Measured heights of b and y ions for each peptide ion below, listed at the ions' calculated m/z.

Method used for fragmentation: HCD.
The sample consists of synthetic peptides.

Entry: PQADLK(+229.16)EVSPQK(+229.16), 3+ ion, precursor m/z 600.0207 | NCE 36
226.1186;0.66 "b2"
297.1557;0.16 "b3"
301.1972;0.21 "y3^2"
344.7132;0.07 "y4^2"
376.2757;0.57 "y1"
412.1827;0.17 "b4"
441.7660;0.13 "b6^2"
504.3343;0.28 "y2"
506.2873;0.18 "b7^2"
555.8215;0.10 "b8^2"
637.3976;0.16 "y7^2"
688.4191;0.90 "y4"
693.9397;0.27 "y8^2"
711.8931;0.14 "b11^2"
751.4531;0.22 "y9^2"
786.9717;0.49 "y10^2"
787.4875;1.00 "y5"
851.0010;0.21 "y11^2"
916.5301;0.19 "y6"

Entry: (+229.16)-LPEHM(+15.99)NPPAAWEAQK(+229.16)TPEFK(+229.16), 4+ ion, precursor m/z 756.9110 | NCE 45
343.2543;0.58 "b1"
353.7079;0.62 "b4^2"
376.2757;0.15 "y1"
427.2256;0.12 "b5^2"
440.3070;0.07 "b2"
484.2471;0.09 "b6^2"
523.3442;0.17 "y2"
532.7734;0.04 "b7^2"
569.3496;1.00 "b3"
604.3762;0.03 "y6^2"
652.3867;0.03 "y3"
668.4055;0.03 "y7^2"
703.9240;0.06 "y8^2"
706.4086;0.18 "b4"
749.4395;0.42 "y4"
768.4453;0.05 "y9^2"
850.4872;0.11 "y5"
853.4440;0.02 "b5"
861.4850;0.03 "y10^2"
897.0035;0.03 "y11^2"
932.5221;0.03 "y12^2"
967.4869;0.02 "b6"
981.0485;0.04 "y13^2"
1029.5748;0.01 "y14^2"
1207.7451;0.02 "y6"
1406.8408;0.02 "y8"

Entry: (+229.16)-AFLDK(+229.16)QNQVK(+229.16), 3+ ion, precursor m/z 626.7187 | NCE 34
301.2073;0.21 "b1"
302.2050;0.01 "y3^2"
376.2757;0.31 "y1"
448.2757;0.12 "b2"
475.3441;0.14 "y2"
517.3259;0.09 "b5^2"
561.3598;0.07 "b3"
581.3552;0.16 "b6^2"
601.8847;1.00 "y6^2"
603.4027;0.10 "y3"
638.3767;0.19 "b7^2"
659.3982;0.11 "y7^2"
676.3867;0.48 "b4"
702.4060;0.20 "b8^2"
715.9402;0.09 "y8^2"
717.4457;0.09 "y4"
751.9402;0.14 "b9^2"
789.4744;0.18 "y9^2"
845.5042;0.05 "y5"